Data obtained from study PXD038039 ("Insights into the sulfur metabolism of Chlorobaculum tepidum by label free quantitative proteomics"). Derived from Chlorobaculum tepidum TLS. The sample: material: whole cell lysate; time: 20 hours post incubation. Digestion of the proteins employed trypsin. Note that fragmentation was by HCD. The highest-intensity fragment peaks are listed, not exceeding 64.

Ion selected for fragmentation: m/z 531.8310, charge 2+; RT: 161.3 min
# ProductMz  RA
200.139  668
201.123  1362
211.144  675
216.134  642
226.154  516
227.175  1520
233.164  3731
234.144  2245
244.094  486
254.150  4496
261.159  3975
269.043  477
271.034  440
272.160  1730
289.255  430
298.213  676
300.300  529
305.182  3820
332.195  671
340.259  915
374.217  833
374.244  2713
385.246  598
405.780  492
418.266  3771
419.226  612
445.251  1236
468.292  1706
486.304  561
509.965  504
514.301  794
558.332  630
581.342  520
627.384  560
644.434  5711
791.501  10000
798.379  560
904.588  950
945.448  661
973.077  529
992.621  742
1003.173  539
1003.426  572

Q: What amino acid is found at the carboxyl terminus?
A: Lysine, i.e. K.

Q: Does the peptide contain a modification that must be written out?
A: Nope.

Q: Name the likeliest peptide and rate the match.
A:
  ASIFLLLASK (confidence 0.99)

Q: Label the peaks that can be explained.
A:
- y2, 234.144
- y3, 305.182
- y4, 418.266
- y6, 644.434
- y7, 791.501
- y8, 904.588
- b3, 272.160
- b4, 419.226
- y2-H2O, 216.134
- b3-H2O, 254.150
- b5-H2O, 514.301
- b6-H2O, 627.384
- internal SI, 201.123
- internal LL, 227.175
- internal IF-CO, 233.164
- internal IF, 261.159
- internal LLA, 298.213
- internal LLL, 340.259
- internal IFL, 374.244
- internal LLAS, 385.246